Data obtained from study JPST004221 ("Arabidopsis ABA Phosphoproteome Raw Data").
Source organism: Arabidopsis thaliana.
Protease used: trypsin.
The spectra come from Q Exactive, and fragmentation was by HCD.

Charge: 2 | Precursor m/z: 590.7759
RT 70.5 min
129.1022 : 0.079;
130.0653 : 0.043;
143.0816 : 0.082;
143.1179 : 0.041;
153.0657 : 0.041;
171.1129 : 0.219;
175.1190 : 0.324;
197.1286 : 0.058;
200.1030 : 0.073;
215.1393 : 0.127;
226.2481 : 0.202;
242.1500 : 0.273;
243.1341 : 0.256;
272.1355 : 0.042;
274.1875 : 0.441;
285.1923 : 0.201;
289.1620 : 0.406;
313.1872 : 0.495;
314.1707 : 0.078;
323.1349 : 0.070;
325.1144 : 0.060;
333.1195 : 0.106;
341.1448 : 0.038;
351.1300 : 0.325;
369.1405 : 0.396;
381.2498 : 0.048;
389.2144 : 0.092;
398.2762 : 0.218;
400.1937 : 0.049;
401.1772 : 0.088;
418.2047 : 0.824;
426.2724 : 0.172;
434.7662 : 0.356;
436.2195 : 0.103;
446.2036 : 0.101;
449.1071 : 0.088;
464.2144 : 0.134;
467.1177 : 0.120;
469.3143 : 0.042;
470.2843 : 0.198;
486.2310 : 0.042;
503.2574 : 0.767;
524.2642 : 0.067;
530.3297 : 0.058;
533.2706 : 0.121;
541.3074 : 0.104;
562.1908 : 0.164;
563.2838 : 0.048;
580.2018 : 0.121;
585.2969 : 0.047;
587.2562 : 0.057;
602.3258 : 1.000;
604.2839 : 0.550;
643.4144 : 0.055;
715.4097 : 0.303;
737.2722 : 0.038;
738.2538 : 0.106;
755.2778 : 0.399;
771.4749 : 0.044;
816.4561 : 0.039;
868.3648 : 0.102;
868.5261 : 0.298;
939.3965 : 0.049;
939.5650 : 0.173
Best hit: LGAAIC(+47.98)WENR (tentative, 45%); or IGAAIC(+47.98)WENR (tentative, 45%)
Measured neutral mass: 1179.537 Da
Peaks accounted for, assuming the first:
| m/z | ion |
|---|---|
| 418.20 | y3 |
| 604.28 | y4 |
| 313.19 | b4 |
| 289.16 | y2 |
| 755.28 | y5 |
| 369.14 | y5-18(2+) |
| 175.12 | y1 |
| 242.15 | b3 |
| 171.11 | b2 |
| 398.28 | a5 |
| 285.19 | a4 |
| 426.27 | b5 |
| 738.25 | y5-17 |
| 868.36 | y6 |
| 401.18 | y3-17 |
| 200.10 | internal GAA |
| 587.26 | y4-17 |
| 400.19 | y3-18 |
| 939.40 | y7 |
| 272.14 | y2-17 |
| 143.12 | a2 |
| 737.27 | y5-18 |